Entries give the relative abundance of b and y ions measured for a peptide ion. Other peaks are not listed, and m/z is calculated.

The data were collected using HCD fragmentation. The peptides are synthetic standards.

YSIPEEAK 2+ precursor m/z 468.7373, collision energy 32
147.113 13 y1
218.150 8 y2
251.103 27 b2
287.148 8 y5^2+
343.690 3 y6^2+
347.193 8 y3
476.235 4 y4
573.288 100 y5
686.372 18 y6
773.404 17 y7

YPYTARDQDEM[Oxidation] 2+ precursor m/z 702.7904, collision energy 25
166.053 23 y1
261.123 27 b2
295.096 7 y2
410.123 6 y3
424.187 11 b3
491.201 1 y8^2+
498.233 1 b8^2+
525.234 6 b4
538.181 3 y4
555.746 6 b9^2+
572.732 10 y9^2+
596.271 2 b5
620.267 15 b10^2+
621.259 100 y10^2+
653.208 2 y5
752.373 3 b6
809.309 7 y6
867.400 4 b7
880.346 15 y7
981.394 30 y8
995.458 5 b8
1110.485 10 b9
1144.458 36 y9
1239.528 14 b10
1241.510 8 y10

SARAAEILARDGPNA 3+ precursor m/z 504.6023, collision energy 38
159.076 3 b2
204.098 1 y2
229.130 1 b5^2+
293.651 3 b6^2+
301.151 3 y3
315.178 6 b3
350.193 1 b7^2+
358.172 1 y4
386.215 3 b4
457.252 10 b5
473.199 1 y5
520.304 3 b10^2+
577.817 21 b11^2+
586.294 100 b6
606.328 48 b12^2+
629.300 7 y6
654.855 1 b13^2+
699.378 36 b7
700.337 26 y7
711.876 17 b14^2+
712.884 19 y14^2+
812.462 3 b8
813.421 14 y8
883.500 1 b9
926.505 2 y9